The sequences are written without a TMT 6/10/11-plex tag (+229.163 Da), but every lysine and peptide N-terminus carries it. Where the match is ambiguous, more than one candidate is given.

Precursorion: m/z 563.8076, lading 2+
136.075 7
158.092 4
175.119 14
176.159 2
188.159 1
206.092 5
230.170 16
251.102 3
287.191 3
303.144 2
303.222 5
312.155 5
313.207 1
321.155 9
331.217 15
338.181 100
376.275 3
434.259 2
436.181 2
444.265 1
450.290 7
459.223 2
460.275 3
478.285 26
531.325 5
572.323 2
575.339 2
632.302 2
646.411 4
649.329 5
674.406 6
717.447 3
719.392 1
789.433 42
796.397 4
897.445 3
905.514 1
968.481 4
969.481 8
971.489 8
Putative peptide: TFPVDYR, probability 99%
Modified residues: only the fixed ones | Calculated monoisotopic mass: 1125.6021 Da | Precursor mass error: -1.3 ppm | Intensity explained: 83% | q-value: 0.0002 | Precursor neutral mass: 1125.601 Da | Order not shown by the fragments: none
Peak identities: y1 = 175.119 | y2 = 338.181 | y5 = 649.329 | y6 = 796.397 | b1 = 331.217 | b2 = 478.285 | b3 = 575.339 | b4 = 674.406 | b5 = 789.433 | y1-NH3 = 158.092 | y2-NH3 = 321.155 | y3-NH3 = 436.181 | y5-NH3 = 632.302 | b2-H2O = 460.275 | a1 = 303.222 | a2 = 450.290 | a4 = 646.411 | int PVD = 312.155 | int FPVD = 459.223 | imm. Y = 136.075 | cleaved tag = 230.170

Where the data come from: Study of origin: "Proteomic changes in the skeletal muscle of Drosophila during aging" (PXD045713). Sample from Drosophila melanogaster. Recorded for this sample: run type: fraction series; strain: w1118; material: thorax (skeletal muscle), male; mixed conditions: age 1 week and 8 weeks; fraction: 5. Protease: trypsin. The instrument was Orbitrap Fusion, and the fragmentation method was HCD.